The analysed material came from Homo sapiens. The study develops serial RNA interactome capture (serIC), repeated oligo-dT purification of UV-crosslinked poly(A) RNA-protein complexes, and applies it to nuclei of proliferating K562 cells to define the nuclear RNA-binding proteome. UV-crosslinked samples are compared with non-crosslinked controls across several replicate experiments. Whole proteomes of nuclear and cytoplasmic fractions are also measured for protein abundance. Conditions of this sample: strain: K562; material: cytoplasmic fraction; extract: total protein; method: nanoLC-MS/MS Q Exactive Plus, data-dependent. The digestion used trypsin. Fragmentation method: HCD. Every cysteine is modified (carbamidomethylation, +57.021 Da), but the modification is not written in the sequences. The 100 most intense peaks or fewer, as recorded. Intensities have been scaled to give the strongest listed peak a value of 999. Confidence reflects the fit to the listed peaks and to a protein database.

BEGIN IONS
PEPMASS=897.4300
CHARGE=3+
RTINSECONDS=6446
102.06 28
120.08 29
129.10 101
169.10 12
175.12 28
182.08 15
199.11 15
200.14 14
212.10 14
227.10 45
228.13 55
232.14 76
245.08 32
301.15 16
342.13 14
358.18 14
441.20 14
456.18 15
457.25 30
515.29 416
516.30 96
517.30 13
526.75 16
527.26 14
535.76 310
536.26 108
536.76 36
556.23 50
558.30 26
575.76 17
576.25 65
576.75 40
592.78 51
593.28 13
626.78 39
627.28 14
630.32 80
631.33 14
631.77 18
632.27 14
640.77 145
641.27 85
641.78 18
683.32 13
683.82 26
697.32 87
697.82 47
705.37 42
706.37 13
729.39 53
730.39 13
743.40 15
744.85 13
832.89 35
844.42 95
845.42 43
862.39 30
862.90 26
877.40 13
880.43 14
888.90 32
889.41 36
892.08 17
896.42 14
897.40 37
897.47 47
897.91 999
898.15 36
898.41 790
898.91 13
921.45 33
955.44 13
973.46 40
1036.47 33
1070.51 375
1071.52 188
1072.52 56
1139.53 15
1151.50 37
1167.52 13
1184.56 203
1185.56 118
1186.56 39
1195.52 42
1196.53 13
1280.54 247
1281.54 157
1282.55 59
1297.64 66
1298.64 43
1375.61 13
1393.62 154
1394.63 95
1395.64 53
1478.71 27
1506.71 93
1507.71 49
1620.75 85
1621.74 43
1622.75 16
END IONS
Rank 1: NSRVTFSEDDEIINPEDVDPSVGR - 0.90
PTMs: none; Chemical formula: C112H176N32O45; Precursor error: +8.0 ppm; Intensity explained: 66%; Cleavages seen: 18 of 23; Source protein: Nuclear inhibitor of protein phosphatase 1 (PPP1R8, Q12972); Precursor neutral mass: 2689.268 Da
Assigned peaks: 102.06 -> immonium E | 120.08 -> immonium F | 175.12 -> y1 | 199.11 -> int. PE-CO | 200.14 -> int. IN-CO | 212.10 -> int. NP | 227.10 -> int. PE | 228.13 -> int. IN | 232.14 -> y2 | 245.08 -> int. ED | 342.13 -> int. PED | 358.18 -> b3 | 441.20 -> int. PEDV | 456.18 -> int. NPED | 457.25 -> b4 | 515.29 -> y5 | 516.30 -> y5 isotope | 517.30 -> y5 2nd isotope | 526.75 -> y10-H2O 2+ | 527.26 -> y10-H2O 2+ isotope | 535.76 -> y10 2+ | 536.26 -> y10 2+ isotope | 536.76 -> y10 2+ 2nd isotope | 556.23 -> int. PEDVD | 558.30 -> b5 | 576.25 -> b10 2+ | 576.75 -> b10 2+ isotope | 592.78 -> y11 2+ | 593.28 -> y11 2+ isotope | 630.32 -> y6 | 631.33 -> y6 isotope | 631.77 -> b11-H2O 2+ | 632.27 -> b11-H2O 2+ isotope | 640.77 -> b11 2+ | 641.27 -> b11 2+ isotope | 641.78 -> b11 2+ 2nd isotope | 697.32 -> b12 2+ | 697.82 -> b12 2+ isotope | 705.37 -> b6 | 706.37 -> b6 isotope | 729.39 -> y7 | 730.39 -> y7 isotope | 744.85 -> b13-H2O 2+ | 844.42 -> y8 | 845.42 -> y8 isotope | 921.45 -> b8 | 955.44 -> y9-H2O | 973.46 -> y9 | 1036.47 -> b9 | 1070.51 -> y10 | 1071.52 -> y10 isotope | 1072.52 -> y10 2nd isotope | 1151.50 -> b10 | 1167.52 -> y11-NH3 | 1184.56 -> y11 | 1185.56 -> y11 isotope | 1186.56 -> y11 2nd isotope | 1280.54 -> b11 | 1281.54 -> b11 isotope | 1282.55 -> b11 2nd isotope | 1297.64 -> y12 | 1298.64 -> y12 isotope | 1375.61 -> b12-H2O | 1393.62 -> b12 | 1394.63 -> b12 isotope | 1395.64 -> b12 2nd isotope | 1478.71 -> a13 | 1506.71 -> b13 | 1507.71 -> b13 isotope | 1620.75 -> b14 | 1621.74 -> b14 isotope | 1622.75 -> b14 2nd isotope